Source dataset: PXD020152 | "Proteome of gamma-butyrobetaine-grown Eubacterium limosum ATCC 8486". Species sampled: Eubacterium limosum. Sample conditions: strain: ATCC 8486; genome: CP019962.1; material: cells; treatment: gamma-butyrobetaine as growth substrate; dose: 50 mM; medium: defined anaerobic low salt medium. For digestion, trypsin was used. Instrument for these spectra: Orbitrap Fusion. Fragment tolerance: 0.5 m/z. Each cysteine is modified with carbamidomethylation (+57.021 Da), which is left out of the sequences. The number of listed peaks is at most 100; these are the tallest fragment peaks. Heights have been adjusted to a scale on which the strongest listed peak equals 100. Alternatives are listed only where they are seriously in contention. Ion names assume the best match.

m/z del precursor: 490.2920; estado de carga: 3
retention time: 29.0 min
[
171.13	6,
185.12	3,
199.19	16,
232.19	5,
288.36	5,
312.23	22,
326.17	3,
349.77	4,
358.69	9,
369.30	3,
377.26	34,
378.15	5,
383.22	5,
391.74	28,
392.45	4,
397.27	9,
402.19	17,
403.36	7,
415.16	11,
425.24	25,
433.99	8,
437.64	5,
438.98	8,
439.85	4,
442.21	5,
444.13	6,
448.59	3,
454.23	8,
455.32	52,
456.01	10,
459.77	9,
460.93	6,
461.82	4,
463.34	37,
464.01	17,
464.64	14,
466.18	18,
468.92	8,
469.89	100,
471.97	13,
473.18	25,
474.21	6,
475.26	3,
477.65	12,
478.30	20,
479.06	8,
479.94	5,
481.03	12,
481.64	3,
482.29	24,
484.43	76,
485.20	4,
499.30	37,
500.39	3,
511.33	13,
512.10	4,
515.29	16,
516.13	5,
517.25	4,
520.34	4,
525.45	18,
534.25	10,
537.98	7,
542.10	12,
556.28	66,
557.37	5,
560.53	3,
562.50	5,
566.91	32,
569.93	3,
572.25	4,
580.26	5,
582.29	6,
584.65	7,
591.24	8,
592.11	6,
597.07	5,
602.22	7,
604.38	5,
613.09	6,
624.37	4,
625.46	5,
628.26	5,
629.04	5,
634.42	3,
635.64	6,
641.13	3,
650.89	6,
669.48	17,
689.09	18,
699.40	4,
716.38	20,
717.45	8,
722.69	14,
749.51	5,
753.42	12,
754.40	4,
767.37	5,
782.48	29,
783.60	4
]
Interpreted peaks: y_3 +NIR (402.19), y_4 +I (515.29), y_6 +NS (716.38), y_6^2 (358.69), b_3 +RLI (383.22), b_4 +Q (511.33), b_5 +L (624.37), b_6 +E (753.42), b_6^2 (377.26), b_8^2 +NS (477.65), b_9^2 +I (534.25), b_9-18^2 (525.45), b_10^2 or y_10-18^2 (591.24), p-18^3 (484.43), y_4 isotope (516.13), y_6 isotope (717.45), b_6 isotope (754.40)
Interpretation: RLIQLENSINIR, probability 99%
PTMs: none; Calculated mass: 1467.8522 Da; Precursor error: +1.4 ppm; Bond coverage: 6 of 11; Neutral mass: 1467.854 Da